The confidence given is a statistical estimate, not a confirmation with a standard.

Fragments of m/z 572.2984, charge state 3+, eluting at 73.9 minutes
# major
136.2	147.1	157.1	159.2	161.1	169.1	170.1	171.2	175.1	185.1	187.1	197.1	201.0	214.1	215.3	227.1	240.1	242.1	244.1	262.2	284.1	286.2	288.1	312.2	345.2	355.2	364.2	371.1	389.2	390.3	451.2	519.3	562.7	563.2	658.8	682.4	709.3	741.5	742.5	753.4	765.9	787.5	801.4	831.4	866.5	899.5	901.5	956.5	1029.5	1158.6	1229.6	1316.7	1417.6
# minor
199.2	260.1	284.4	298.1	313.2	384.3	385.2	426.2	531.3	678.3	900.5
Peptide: IALTSAEYLAYEKDK
Probability: 0.99
Modifications: none
Elemental formula: C78H123N17O26
Theoretical neutral mass: 1713.8825 Da
Species: Prymnesium parvum
Residues the ladder does not order: none
Assignments: 185.1 is b2, 157.1 is a2, 753.4 is y6, 1029.5 is y8, 866.5 is y7, 682.4 is y5, 136.2 is immonium Y, 1316.7 is y11, 1158.6 is y9, 390.3 is y3, 519.3 is y4, 801.4 is y14²⁺, 709.3 is y12²⁺, 1229.6 is y10, 658.8 is y11²⁺, 262.2 is y2, 765.9 is y13²⁺, 1417.6 is y12, 147.1 is y1, 831.4 is b8-H2O, 298.1 is b3, 260.1 is y4²⁺

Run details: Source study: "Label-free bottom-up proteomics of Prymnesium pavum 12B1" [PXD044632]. The analysed material came from Prymnesium parvum. Sample conditions: strain: 12B1; material: lyophilized cell pellet; extract: tryptic peptides (urea/SDS lysate). Digestion was done with trypsin. Spectra were recorded on Orbitrap Fusion using HCD fragmentation. The fragment scans are low resolution (about ±0.5 m/z).